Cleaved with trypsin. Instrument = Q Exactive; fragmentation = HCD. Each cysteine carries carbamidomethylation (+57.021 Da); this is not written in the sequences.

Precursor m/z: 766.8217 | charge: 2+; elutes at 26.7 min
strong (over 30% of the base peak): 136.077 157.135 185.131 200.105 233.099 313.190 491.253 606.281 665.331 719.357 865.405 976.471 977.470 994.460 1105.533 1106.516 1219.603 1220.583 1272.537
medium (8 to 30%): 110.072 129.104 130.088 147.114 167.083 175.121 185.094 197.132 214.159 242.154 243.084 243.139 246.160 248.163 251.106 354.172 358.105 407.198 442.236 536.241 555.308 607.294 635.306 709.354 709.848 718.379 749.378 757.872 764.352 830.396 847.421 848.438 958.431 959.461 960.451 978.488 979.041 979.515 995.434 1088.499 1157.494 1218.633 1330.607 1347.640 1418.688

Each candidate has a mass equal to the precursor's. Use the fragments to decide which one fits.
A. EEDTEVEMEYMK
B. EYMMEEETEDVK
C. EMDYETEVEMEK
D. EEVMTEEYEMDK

(C)
Looking at matched b and y ions, we get 1 for A, 1 for B, 8 for C and 1 for D.

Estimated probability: 0.99
Fragment ions: 129.104 y1-H2O | 130.088 y1-NH3 | 136.077 Y immonium | 147.114 y1 | 233.099 a2 | 243.084 b2-H2O | 358.105 b3-H2O | 407.198 y3 | 536.241 y4 | 635.306 y5 | 764.352 y6 | 865.405 y7 | 1157.494 y9 | 1272.537 y10